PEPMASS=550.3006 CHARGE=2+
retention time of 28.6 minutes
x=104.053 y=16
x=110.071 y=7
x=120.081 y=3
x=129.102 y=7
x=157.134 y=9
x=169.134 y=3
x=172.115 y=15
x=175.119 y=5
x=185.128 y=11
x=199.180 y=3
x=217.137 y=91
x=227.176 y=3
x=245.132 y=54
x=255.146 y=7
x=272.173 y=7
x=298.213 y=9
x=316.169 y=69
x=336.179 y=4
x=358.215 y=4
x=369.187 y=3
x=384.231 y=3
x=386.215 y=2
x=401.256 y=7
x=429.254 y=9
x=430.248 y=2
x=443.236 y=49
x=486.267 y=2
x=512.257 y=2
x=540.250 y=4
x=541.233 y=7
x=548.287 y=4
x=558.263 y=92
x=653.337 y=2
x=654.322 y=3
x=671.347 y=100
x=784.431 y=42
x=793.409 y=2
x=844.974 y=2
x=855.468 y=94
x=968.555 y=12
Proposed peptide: MLALLN(+0.98)GNPR - confident
Mods: deamidation on N6; Precursor error: +1.0 ppm; Intensity explained: 92%; Cleavages seen: 9 of 9; Neutral mass: 1098.587 Da; Order not shown by the fragments: none
Assigned peaks: 104.053 (Imm-M), 157.134 (internal-LA-CO), 175.119 (y1), 185.128 (internal-LA), 199.180 (internal-LL-CO), 217.137 (a2), 227.176 (internal-LL), 245.132 (b2), 255.146 (y2-NH3), 272.173 (y2), 298.213 (internal-LAL), 316.169 (b3), 336.179 (y6^2+), 369.187 (y3-NH3), 386.215 (y3), 401.256 (a4), 429.254 (b4), 443.236 (y4), 541.233 (y5-NH3), 558.263 (y5), 654.322 (y6-NH3), 671.347 (y6), 784.431 (y7), 855.468 (y8), 968.555 (y9)

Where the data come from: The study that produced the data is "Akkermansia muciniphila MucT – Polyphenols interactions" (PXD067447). organism=Akkermansia muciniphila ATCC BAA-835. Experimental condition: strain: MucT (ATCC BAA-835); material: cells; medium: basal medium; treatment: vehicle control; time: 21 h. Digested with trypsin. The instrument in this experiment was Orbitrap Exploris 480; ions were fragmented by HCD.